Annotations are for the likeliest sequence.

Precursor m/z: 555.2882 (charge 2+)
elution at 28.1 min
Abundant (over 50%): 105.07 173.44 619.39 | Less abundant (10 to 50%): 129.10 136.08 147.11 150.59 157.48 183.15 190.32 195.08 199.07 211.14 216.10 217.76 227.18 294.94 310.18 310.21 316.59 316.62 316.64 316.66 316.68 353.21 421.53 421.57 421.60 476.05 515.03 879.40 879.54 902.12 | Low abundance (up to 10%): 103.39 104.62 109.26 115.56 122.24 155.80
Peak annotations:
129.10: y1-H2O
136.08: imm Y
147.11: y1
199.07: b2-NH3
216.10: b2
310.18: y2
310.21: internal-PIV
619.39: y5
Leading candidate: SQQM[Oxidation]PIVYK - 0.99
Mods: oxidation on M4
Elemental formula: C49H80N12O15S
Calculated mass: 1108.5587 Da
Mass error: +2.9 ppm
Intensity explained: 29%
Bonds covered: 4 of 8
Source protein: Attractin (ATRN, O75882)
Protein positions: 1400-1408
Species: Homo sapiens
Residues whose order the peaks leave open: S1-Q2, Q3-M4, P5-V7

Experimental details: Sample organism: Homo sapiens. Enzyme: none (no digestion step). Acquisition instrument: Orbitrap Fusion.